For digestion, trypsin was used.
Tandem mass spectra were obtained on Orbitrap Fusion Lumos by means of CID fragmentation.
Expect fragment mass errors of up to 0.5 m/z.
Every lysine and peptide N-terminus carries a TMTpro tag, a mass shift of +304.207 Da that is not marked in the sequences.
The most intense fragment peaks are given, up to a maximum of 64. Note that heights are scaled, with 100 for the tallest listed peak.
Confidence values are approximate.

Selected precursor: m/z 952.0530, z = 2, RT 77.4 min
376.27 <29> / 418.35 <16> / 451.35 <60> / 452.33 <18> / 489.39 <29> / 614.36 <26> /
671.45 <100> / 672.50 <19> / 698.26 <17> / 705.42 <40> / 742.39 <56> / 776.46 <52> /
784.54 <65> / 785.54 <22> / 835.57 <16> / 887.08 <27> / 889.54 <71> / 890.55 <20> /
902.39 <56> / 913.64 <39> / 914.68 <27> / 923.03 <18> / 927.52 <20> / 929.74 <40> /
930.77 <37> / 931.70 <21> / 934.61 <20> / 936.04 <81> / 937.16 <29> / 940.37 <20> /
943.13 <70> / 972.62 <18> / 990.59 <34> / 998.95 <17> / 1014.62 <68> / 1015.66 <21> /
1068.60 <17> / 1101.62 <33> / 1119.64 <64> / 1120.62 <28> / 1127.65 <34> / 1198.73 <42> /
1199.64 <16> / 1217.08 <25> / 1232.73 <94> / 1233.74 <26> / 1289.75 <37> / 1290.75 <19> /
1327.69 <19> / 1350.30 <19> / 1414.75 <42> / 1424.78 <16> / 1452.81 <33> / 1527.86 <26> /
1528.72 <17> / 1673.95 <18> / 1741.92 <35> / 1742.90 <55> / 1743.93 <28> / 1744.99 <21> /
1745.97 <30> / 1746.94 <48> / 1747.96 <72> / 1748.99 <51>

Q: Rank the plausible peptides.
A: ALSEALTELGYK (confidence 99%)

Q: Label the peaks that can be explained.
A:
| m/z | ion |
|---|---|
| 671.45 | y3 |
| 1232.73 | b9 |
| 889.54 | b6 |
| 943.13 | parent-H2O(2+) |
| 1014.62 | y6 |
| 784.54 | y4 |
| 1119.64 | b8 |
| 451.35 | y1 |
| 776.46 | b5 |
| 1198.73 | y8 |
| 1414.75 | y10 |
| 705.42 | b4 |
| 913.64 | y5 |
| 1289.75 | b10 |
| 990.59 | b7 |
| 1127.65 | y7 |
| 1452.81 | b11 |
| 1101.62 | b8-H2O |
| 489.39 | b2 |
| 376.27 | b1 |
| 1120.62 | b8 M+1 |
| 914.68 | y5 M+1 |
| 614.36 | y2 |
| 1527.86 | y11 |
| 1233.74 | b9 M+1 |
| 785.54 | y4 M+1 |
| 1015.66 | y6 M+1 |
| 890.55 | b6 M+1 |
| 1290.75 | b10 M+1 |
| 672.50 | y3 M+1 |
| 1327.69 | y9 |
| 972.62 | b7-H2O |
| 452.33 | y1 M+1 |
| 1528.72 | y11 M+1 |
| 1424.78 | a11 |
| 1199.64 | y8 M+1 |

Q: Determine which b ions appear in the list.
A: b1, b2, b4, b5, b6, b7, b8, b9, b10 and b11.

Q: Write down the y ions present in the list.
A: y1, y2, y3, y4, y5, y6, y7, y8, y9, y10 and y11.

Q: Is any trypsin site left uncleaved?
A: No missed cleavages.

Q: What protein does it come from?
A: Serine hydroxymethyltransferase, cytosolic (SHMT1, P34896), residues 337 to 348.